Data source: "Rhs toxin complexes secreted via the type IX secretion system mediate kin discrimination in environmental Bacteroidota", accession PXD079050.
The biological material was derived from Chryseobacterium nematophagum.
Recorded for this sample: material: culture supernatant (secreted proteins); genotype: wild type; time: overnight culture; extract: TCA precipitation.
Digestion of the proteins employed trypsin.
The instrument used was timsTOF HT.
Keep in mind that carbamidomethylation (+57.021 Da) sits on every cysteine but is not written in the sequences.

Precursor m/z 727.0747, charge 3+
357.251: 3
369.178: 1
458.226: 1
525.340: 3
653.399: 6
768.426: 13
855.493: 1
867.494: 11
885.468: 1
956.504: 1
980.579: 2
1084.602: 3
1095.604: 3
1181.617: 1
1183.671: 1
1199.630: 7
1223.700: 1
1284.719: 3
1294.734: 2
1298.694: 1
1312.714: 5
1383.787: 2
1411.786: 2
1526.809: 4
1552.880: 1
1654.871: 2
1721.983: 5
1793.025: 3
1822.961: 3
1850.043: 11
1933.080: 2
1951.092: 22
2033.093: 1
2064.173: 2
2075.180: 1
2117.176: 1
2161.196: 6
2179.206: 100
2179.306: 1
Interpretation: DLTGAGLKEAKDIVDGAPAPIK, 0.99
Molecular formula: C96H163N25O32; Calculated monoisotopic mass: 2178.1896 Da; Precursor mass error: +5.8 ppm; Intensity explained: 94%; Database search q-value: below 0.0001; Protein's organism: Chryseobacterium nematophagum; Observed mass: 2178.202 Da; Residues whose order the peaks leave open: G6-E9, G16-A17, P18-A19, P20-I21
Fragment annotation:
mz,ion
357.25,y3
369.18,b4-18
458.23,b5
525.34,y5
653.40,y7
768.43,y8
867.49,y9
885.47,b9
956.50,b10
980.58,y10
1084.60,b11
1095.60,y11
1181.62,b12-18
1199.63,b12
1223.70,y12
1284.72,a13
1294.73,y13
1312.71,b13
1383.79,a14
1411.79,b14
1526.81,b15
1654.87,b17
1721.98,y17
1793.03,y18
1822.96,b19
1850.04,y19
1933.08,y20-18
1951.09,y20
2033.09,b21
2064.17,y21
2179.21,precursor